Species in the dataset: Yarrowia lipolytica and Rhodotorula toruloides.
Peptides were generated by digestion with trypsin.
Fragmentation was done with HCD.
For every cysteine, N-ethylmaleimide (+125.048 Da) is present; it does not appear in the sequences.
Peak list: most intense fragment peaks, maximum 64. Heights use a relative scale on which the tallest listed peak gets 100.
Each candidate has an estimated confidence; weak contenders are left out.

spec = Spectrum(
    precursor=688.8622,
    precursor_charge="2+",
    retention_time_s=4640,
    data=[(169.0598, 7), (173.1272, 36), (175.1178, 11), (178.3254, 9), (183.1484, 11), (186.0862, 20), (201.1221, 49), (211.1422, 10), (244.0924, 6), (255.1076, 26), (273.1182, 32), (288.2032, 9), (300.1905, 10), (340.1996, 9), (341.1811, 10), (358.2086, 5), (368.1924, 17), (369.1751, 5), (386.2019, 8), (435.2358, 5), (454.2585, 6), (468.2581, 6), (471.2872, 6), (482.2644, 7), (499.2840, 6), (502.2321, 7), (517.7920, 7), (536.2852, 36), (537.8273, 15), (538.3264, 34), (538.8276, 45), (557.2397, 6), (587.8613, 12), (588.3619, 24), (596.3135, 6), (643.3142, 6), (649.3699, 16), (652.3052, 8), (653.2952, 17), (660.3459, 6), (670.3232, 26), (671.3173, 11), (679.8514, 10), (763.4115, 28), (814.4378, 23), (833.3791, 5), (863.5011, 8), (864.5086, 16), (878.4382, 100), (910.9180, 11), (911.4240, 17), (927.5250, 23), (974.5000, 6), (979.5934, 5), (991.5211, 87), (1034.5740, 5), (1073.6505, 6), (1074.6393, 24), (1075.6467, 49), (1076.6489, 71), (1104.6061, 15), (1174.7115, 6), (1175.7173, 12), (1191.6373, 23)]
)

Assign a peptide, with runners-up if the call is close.
ANSLLDNLTM(+15.99)LR 99%

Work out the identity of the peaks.
169.06: b2-NH3
173.13: internal-SL-CO
175.12: y1
186.09: b2
201.12: internal-SL
255.11: b3-H2O
273.12: b3
288.20: y2
358.21: a4
368.19: b4-H2O
369.18: b4-NH3
386.20: b4
435.24: y3
482.26: b5-NH3
499.28: b5
536.29: y4
649.37: y5
679.85: p-H2O++
763.41: y6
814.44: y7-CH4SO
878.44: y7
927.53: y8-CH4SO
974.50: y8-NH3
991.52: y8
1104.61: y9
1191.64: y10